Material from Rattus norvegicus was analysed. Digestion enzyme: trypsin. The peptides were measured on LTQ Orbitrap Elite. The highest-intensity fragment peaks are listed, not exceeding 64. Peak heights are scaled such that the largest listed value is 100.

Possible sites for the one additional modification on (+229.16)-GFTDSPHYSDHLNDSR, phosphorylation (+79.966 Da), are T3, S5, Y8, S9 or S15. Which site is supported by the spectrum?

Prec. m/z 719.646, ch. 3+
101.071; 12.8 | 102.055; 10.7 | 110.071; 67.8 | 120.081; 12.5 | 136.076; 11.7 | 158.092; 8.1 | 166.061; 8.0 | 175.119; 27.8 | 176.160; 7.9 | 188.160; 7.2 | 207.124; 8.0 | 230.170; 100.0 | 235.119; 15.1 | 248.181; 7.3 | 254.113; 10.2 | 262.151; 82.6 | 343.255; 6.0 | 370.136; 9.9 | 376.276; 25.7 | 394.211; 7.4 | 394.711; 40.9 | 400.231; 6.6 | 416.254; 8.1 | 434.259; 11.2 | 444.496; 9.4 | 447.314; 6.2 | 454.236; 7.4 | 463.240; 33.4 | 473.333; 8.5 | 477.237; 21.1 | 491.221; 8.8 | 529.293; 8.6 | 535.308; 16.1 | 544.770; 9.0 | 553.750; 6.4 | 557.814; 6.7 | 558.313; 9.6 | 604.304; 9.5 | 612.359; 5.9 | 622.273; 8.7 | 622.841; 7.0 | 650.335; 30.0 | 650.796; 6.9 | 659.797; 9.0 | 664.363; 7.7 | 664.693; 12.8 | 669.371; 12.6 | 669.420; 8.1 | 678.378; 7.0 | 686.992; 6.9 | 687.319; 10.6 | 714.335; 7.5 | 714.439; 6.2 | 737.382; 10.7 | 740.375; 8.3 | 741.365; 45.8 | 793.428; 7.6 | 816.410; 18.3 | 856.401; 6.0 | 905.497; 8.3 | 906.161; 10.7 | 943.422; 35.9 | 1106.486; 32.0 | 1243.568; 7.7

A fit to b(3) at 535.308 and b(4) at 650.335 is obtained with S5 and not with T3. Judged by y(9)++ at 553.750, y(10)++ at 622.273 and y(9) at 1106.486, the fit is to S5 and not to Y8. It is S5, and not S9, that fits y(10)++ at 622.273, y(8) at 943.422 and y(9) at 1106.486. The peptide is (+229.16)-GFTDS(+79.97)PHYSDHLNDSR; the site is S5.

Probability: 99%
Assignments:
- 175.119: y(1)
- 262.151: y(2)
- 491.221: y(4)
- 604.304: y(5)
- 741.365: y(6)
- 943.422: y(8)
- 1106.486: y(9)
- 553.750: y(9)++
- 622.273: y(10)++
- 434.259: b(2)
- 535.308: b(3)
- 650.335: b(4)
- 158.092: y(1)-NH3
- 416.254: b(2)-H2O
- 816.410: b(6)-H3PO4
- 477.237: b(7)-H3PO4++
- 659.797: b(10)-H3PO4++
- 686.992: p-H3PO4+++
- 207.124: internal PH-CO
- 235.119: internal PH
- 110.071: imm H
- 120.081: imm F
- 136.076: imm Y
- 230.170: intact tag